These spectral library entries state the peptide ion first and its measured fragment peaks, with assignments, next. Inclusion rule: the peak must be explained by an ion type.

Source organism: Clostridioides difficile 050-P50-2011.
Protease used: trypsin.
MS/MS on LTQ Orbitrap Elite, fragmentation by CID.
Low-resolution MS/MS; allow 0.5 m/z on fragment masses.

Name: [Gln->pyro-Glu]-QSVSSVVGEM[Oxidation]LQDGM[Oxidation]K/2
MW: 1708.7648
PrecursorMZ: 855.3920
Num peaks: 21
351.25 6 y3
385.25 6 b4
466.25 16 y4
543.34 7 a6
553.25 25 b6-H2O
571.34 8 b6
594.25 10 y5
670.31 41 b7
671.35 11 b7 iso1
706.78 17 y13 2+
707.44 22 y6
846.59 14 prec-H2O 2+
965.40 8 y8-H2O
1040.44 100 y9
1041.41 45 y9 iso1
1116.54 16 b11
1139.52 29 y10
1140.52 19 y10 iso1
1244.54 15 b12
1245.66 6 b12 iso1
1325.72 5 y12
Assignment confidence: almost certain, 99%

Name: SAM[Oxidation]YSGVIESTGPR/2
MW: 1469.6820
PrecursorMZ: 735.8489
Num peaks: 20
306.21 23 b3
329.22 18 y3
430.29 22 y4
517.23 46 y5
556.20 24 b5
646.27 94 y6
692.65 19 y13 2+
712.27 73 b7
759.52 100 y7
760.47 47 y7 iso1
807.25 16 b8-H2O
825.45 48 b8
858.54 30 y8
915.60 74 y9
916.56 53 y9 iso1
936.44 35 b9-H2O
954.63 20 b9
1002.60 43 y10
1165.64 48 y11
1166.75 41 y11 iso1
Assignment confidence: almost certain, 99%

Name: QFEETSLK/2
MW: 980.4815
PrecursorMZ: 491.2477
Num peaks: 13
259.11 3 b2-NH3
347.25 4 y3
388.13 3 b3-NH3
448.31 8 y4
449.35 2 y4 iso1
482.40 100 prec-H2O 2+
517.25 2 b4-NH3
577.35 6 y5
578.46 1 y5 iso1
618.29 2 b5-NH3
635.27 2 b5
706.42 4 y6
707.50 1 y6 iso1
Assignment confidence: almost certain, 99%

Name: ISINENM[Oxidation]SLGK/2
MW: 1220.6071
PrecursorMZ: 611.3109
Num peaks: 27
201.13 5 b2
204.06 13 y2
296.19 8 b3-H2O
317.26 10 y3
404.35 10 y4
455.04 13 y8 2+
511.41 100 y9 2+
539.29 8 b5-H2O
551.54 9 y5
555.01 19 y10 2+
602.09 60 prec-H2O 2+
665.40 29 y6
666.39 16 y6 iso1
776.54 6 y7-H2O
794.46 21 y7
795.64 13 y7 iso1
818.40 6 b7
888.57 5 b8-NH3
908.48 70 y8
909.55 34 y8 iso1
1000.45 9 b9-H2O
1001.53 16 b9-NH3
1018.52 6 b9
1021.56 22 y9
1058.65 6 b10-NH3
1075.63 6 b10
1108.56 9 y10
Assignment confidence: almost certain, 99%

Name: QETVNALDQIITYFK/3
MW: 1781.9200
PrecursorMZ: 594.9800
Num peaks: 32
294.25 5 y2
378.91 10 b7 2+
436.34 12 b8 2+
457.22 24 y3 or y7 2+
500.42 15 b9 2+
514.29 10 y8 2+
547.96 20 b10-H2O 2+
557.00 57 b10 2+
558.35 37 y4
559.47 9 y4 iso1
613.53 11 b11 2+
625.39 9 b6-H2O
643.39 25 b6
644.42 3 b6 iso1
655.18 14 b12-H2O 2+ or y11-NH3 2+
671.48 100 y5
672.46 25 y5 iso1
736.63 31 b13-H2O 2+
745.47 5 b13 2+
756.52 16 b7
757.57 3 b7 iso1
784.59 20 y6
785.57 5 y6 iso1
819.21 27 b14 2+ or y14-H2O 2+
871.53 4 b8
912.63 8 y7
999.64 23 b9
1000.62 10 b9 iso1
1010.65 4 y8-NH3
1027.75 13 y8
1028.74 6 y8 iso1
1112.74 5 b10
Assignment confidence: almost certain, 99%

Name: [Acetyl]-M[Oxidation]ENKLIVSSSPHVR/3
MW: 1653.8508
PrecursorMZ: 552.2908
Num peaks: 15
385.28 33 y7 2+
394.28 16 y3-NH3 or b6 2+
434.96 29 y8 2+ or b7-H2O 2+
508.32 100 y4
509.32 27 y4 iso1
530.68 66 b9 2+
595.40 46 y5
674.33 41 b5
675.49 17 b5 iso1
682.41 31 y6
733.56 38 y13 2+
769.44 73 y7
787.38 90 b6
788.46 33 b6 iso1
868.40 27 y8
Assignment confidence: almost certain, 98%